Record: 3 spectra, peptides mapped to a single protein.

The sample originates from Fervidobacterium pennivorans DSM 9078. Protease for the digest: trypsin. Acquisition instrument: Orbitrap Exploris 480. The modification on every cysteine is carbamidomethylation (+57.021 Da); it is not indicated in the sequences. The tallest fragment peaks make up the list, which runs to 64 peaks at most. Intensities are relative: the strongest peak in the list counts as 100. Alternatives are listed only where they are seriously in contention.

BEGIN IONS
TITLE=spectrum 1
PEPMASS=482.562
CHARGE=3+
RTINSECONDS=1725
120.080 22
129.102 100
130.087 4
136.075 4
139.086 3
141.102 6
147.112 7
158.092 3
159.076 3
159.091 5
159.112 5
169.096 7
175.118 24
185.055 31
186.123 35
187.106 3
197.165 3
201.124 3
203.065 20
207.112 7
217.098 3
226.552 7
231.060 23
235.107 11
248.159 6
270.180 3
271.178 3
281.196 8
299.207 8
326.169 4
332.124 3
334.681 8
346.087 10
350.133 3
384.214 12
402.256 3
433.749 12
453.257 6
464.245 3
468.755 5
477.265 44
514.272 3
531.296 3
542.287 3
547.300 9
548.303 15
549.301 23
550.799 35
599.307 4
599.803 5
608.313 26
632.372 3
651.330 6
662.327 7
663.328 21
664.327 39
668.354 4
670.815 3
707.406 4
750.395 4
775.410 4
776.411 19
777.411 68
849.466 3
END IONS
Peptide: DDDFSVVHEARR (very high)
Annotation:
175.118  y1
402.256  y3
531.296  y4
668.354  y5
334.681  y5++
384.214  y6++
433.749  y7++
477.265  y8++
550.799  y9++
608.313  y10++
231.060  b2
346.087  b3
158.092  y1-NH3
514.272  y4-NH3
651.330  y5-NH3
326.169  y5-NH3++
750.395  y6-NH3
849.466  y7-NH3
468.755  y8-NH3++
542.287  y9-NH3++
599.307  y10-H2O++
599.803  y10-NH3++
203.065  a2
332.124  internal DFS-H2O
350.133  internal DFS
120.080  F immonium

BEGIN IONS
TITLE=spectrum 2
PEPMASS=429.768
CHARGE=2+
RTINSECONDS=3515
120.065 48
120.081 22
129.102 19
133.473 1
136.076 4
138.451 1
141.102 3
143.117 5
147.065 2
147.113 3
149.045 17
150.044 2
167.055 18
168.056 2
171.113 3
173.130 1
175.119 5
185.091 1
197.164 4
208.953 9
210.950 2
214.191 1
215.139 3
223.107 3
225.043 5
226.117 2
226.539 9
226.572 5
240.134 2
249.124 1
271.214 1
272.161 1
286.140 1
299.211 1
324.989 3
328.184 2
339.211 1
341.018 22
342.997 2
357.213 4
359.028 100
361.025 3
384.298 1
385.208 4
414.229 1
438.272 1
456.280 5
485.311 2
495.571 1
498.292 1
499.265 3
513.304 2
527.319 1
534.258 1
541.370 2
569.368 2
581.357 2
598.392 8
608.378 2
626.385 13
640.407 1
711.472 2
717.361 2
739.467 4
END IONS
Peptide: KIDVIGIT (very high)
Annotation:
120.065  y1
357.213  b3
456.280  b4
569.368  b5
626.385  b6
739.467  b7
215.139  y2-H2O
272.161  y3-H2O
438.272  b4-H2O
608.378  b6-H2O
214.191  a2
541.370  a5
598.392  a6
711.472  a7
328.184  internal IDV
385.208  internal DVIG

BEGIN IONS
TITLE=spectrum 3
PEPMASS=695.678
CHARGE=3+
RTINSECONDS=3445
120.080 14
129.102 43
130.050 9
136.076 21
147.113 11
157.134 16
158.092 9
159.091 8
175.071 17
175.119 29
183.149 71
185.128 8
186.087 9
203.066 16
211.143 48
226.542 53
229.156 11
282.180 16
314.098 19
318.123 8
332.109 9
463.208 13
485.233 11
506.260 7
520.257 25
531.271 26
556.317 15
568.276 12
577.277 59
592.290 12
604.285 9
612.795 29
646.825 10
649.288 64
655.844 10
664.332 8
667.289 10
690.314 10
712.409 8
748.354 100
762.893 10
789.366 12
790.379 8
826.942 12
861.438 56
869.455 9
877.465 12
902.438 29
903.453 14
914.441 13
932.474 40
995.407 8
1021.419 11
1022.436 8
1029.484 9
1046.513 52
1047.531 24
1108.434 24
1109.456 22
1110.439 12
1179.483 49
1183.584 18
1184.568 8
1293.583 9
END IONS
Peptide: DSETKEVLHNAIVWQCR (very high)
Annotation:
175.119  y1
463.208  y3
649.288  y4
748.354  y5
861.438  y6
932.474  y7
1046.513  y8
1183.584  y9
592.290  y9++
762.893  y12++
826.942  y13++
877.465  y14++
203.066  b2
332.109  b3
789.366  b7
902.438  b8
520.257  b9++
577.277  b10++
612.795  b11++
158.092  y1-NH3
318.123  y2-NH3
1029.484  y8-NH3
314.098  b3-H2O
568.276  b10-H2O++
604.285  b11-NH3++
175.071  a2
157.134  internal AI-CO
185.128  internal AI
186.087  internal NA
159.091  W immonium

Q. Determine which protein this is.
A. ATP:glycerol 3-phosphotransferase (Ferpe_0208, H9UA16).

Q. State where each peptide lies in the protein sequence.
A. DDDFSVVHEARR (18-29), KIDVIGIT (69-76), DSETKEVLHNAIVWQCR (86-102).

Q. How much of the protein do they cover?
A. The coverage comes to 37 of 481 residues, or 8%.